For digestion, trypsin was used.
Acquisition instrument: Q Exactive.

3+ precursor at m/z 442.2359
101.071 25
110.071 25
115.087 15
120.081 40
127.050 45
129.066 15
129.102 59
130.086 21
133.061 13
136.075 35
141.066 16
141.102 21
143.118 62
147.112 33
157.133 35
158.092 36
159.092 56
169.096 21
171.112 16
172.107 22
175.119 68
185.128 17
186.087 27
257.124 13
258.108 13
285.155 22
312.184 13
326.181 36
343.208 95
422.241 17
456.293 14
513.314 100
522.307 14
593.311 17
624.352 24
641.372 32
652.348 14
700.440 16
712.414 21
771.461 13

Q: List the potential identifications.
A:
#1 NAVDAAAAQGIPAR	very high

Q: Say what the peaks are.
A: 175.119 is y1; 343.208 is y3; 172.107 is y3++; 456.293 is y4; 513.314 is y5; 641.372 is y6; 712.414 is y7; 186.087 is b2; 285.155 is b3; 326.181 is y3-NH3; 158.092 is a2; 141.102 is internal PA-CO; 143.118 is internal AV-CO; 169.096 is internal PA; 171.112 is internal AV; 257.124 is internal AQG; 258.108 is internal DAA; 101.071 is Q immonium

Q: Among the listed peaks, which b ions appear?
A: b2 and b3.

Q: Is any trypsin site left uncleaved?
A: No site was missed.